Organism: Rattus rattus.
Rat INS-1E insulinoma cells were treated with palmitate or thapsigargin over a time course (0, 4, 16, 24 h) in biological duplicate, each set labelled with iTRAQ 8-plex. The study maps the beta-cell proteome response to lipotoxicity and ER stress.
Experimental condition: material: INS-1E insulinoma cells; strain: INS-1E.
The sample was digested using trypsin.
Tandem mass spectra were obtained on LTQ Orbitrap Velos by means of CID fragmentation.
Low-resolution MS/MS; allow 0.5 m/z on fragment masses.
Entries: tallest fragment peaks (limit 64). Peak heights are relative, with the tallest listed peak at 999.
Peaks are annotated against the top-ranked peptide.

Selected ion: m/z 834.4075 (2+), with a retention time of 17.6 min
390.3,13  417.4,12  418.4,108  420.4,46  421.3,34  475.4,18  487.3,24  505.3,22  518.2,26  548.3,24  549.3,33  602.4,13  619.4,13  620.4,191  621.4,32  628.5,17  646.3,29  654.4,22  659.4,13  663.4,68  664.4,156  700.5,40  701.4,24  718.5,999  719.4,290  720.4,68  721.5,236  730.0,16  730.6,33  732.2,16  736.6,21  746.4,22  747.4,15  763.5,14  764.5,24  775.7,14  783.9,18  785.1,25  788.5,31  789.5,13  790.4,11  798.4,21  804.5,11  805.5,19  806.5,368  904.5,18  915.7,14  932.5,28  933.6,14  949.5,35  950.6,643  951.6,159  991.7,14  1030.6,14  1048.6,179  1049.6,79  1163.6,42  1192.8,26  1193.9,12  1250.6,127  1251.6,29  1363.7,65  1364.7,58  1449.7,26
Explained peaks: y8 = 718.5; y12 = 1048.6; y13 +D = 1163.6; y14 +S = 1250.6; b1 +[iTRAQ8plex]-L = 418.4; b2 +S = 505.3; b3 +D = 620.4; b5 +GS = 764.5; b7 +AD = 950.6; y8-H2O = 700.5; b5-H2O = 746.4; b7-H2O = 932.5; a5 = 736.6; y8 M+1 = 719.4; b7-H2O M+1 = 933.6; b7 M+1 = 951.6; y12 M+1 = 1049.6; y14 M+1 = 1251.6
Rank 1: [iTRAQ8plex]-LSDGSADPSSSAGGR (99%)
Modifications: an iTRAQ 8-plex tag on the N-terminus
Monoisotopic mass: 1666.8065 Da
Explained intensity: 62%
From protein: Integrator complex assembly factor BRAT1 (Brat1, D3ZSM9)
Measured neutral mass: 1666.800 Da
Residues the ladder does not order: G4-S5, A6-D7, P8-R15